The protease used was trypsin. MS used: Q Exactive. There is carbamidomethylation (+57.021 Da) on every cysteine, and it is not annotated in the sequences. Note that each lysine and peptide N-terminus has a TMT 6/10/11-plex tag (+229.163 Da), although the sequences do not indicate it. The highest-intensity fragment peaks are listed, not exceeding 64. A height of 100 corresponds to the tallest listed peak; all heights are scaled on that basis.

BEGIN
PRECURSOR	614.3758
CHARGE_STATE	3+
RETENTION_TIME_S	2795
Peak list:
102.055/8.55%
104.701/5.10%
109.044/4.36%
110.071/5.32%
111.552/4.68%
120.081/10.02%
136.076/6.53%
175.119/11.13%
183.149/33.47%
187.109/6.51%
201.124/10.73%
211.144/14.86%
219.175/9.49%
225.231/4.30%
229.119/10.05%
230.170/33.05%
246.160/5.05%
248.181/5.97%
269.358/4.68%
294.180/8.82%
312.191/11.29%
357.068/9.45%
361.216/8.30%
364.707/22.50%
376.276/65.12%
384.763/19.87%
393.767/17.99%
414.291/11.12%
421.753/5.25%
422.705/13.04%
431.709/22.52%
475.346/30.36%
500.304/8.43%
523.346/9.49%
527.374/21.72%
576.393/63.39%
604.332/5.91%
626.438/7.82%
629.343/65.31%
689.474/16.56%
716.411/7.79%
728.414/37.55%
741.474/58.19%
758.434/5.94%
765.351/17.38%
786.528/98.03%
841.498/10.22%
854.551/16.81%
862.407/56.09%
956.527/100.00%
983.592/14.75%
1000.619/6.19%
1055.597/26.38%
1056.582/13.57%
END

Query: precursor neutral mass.
1840.106 Da = 3 × (m/z − 1.00728).

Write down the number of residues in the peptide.
It has 13 residues.

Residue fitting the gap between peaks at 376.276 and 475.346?
The gap amounts to 99.070; the matching residue is valine (V) at residue mass 99.068.

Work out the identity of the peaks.
102.055: imm(E), 183.149: internal-PL-CO, 201.124: internal-TV, 211.144: internal-PL, 229.119: internal-EV, 230.170: intact tag, 294.180: internal-PLT-H2O, 312.191: internal-PLT, 376.276: y1, 384.763: y5-H2O(2+), 393.767: y5(2+), 475.346: y2, 500.304: b3, 576.393: y3, 629.343: b4, 689.474: y4, 728.414: b5, 786.528: y5, 841.498: b6, 956.527: b7, 983.592: y7-NH3, 1000.619: y7, 1055.597: b8

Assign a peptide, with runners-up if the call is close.
GVNEVLDVPLTVK
Reliability: confident